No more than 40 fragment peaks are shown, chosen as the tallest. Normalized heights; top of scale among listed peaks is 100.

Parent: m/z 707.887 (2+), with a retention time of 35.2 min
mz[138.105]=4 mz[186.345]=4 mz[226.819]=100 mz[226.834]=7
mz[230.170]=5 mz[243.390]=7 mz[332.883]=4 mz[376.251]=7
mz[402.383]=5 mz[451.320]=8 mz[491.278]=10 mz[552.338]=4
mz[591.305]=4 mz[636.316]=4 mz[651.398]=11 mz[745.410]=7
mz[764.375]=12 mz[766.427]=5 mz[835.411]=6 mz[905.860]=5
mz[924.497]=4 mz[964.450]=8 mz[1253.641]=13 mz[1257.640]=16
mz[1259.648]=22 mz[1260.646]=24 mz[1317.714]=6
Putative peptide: [TMTpro]-ADSADAEK[TMTpro] (prob. 0.99)
Molecular formula: C47[13C]14H101N11[15N]4O22 | Share of listed intensity explained: 23% | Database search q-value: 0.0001 | Measured neutral mass: 1413.759 Da | Order not fixed by the main ion series: S3-A4
Ions assigned: 764.375 = b5, 651.398 = y3, 491.278 = b2, 964.450 = b7, 451.320 = y1, 376.251 = b1, 835.411 = b6, 766.427 = y4, 924.497 = y6

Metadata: The protease used was trypsin. The mass spectrometer used for acquisition was Orbitrap Fusion Lumos.